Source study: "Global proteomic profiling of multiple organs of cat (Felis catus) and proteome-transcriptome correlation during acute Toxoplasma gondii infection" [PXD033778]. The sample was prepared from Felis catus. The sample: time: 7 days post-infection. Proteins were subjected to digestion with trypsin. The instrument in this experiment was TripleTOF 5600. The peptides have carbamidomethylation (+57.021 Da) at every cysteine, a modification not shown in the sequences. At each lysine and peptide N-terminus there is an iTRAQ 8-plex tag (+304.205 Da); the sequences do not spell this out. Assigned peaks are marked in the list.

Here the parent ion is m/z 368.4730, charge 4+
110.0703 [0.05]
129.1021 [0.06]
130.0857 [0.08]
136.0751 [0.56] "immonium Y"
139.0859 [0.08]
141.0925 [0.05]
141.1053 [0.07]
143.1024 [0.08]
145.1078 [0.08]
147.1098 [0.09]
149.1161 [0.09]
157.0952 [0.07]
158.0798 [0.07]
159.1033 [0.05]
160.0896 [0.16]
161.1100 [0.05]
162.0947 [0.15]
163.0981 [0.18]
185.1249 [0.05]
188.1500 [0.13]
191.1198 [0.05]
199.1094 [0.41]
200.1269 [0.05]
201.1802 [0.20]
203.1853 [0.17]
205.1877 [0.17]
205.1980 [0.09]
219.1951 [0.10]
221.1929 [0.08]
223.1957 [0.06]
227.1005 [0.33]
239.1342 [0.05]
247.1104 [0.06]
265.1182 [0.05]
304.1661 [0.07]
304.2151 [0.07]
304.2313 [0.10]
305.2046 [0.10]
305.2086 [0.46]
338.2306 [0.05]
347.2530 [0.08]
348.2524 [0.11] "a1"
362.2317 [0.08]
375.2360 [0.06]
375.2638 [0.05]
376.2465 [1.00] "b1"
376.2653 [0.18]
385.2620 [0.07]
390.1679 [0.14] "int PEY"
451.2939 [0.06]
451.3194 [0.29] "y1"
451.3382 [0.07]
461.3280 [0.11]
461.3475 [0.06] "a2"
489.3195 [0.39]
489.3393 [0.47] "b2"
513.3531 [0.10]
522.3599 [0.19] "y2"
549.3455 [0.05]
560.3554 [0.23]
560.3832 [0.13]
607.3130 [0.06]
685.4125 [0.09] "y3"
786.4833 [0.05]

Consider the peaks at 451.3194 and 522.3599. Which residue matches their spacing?
Difference 71.0405, in line with alanine (A) (residue mass 71.0371).

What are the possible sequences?
#1 ALAPEYAK (prob. 0.98)

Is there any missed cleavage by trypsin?
No site was missed.